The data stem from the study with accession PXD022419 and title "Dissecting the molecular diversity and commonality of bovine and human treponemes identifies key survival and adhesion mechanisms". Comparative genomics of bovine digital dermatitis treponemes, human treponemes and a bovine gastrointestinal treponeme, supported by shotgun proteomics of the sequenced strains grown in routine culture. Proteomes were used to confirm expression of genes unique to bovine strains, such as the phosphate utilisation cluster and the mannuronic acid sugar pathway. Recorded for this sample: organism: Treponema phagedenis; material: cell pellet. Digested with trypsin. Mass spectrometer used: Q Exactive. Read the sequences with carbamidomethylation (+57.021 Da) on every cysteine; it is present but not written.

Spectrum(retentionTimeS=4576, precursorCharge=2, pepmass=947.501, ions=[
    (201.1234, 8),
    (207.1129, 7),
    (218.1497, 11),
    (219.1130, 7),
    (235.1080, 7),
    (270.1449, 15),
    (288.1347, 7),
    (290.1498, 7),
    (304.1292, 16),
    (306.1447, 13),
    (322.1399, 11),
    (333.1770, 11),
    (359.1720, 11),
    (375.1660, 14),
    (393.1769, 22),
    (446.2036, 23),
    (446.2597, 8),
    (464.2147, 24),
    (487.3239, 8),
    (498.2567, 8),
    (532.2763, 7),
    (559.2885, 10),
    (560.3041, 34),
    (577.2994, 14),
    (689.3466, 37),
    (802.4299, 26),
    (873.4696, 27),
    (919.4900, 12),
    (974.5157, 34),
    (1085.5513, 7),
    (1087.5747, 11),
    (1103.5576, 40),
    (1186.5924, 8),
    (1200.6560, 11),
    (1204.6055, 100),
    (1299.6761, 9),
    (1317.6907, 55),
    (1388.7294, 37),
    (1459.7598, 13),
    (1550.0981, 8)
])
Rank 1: ISSFAALTETAIENLDAK (fairly high)
Calculated mass: 1892.9731 Da
Cleavages seen: 14 of 17
Protein match: Uncharacterized protein (FUT82_04485, A0A0B7GW31)
Residues: 672-689
What each peak is:
y11 1204.61
y12 1317.69
y10 1103.56
y13 1388.73
y6 689.35
y9 974.52
y5 560.30
y8 873.47
y7 802.43
internal SSFA 393.18
internal SSF-18 304.13
b3-18 270.14
b6 577.30
y14 1459.76
internal SFA 306.14
y3 333.18
y2 218.15
internal SSF 322.14
b6-18 559.29
y12-18 1299.68
y4 446.26
b2 201.12
y11-18 1186.59
y10-18 1085.55
internal SF 235.11
internal FA 219.11
internal FAA 290.15
internal SF-28 207.11
internal SFA-18 288.13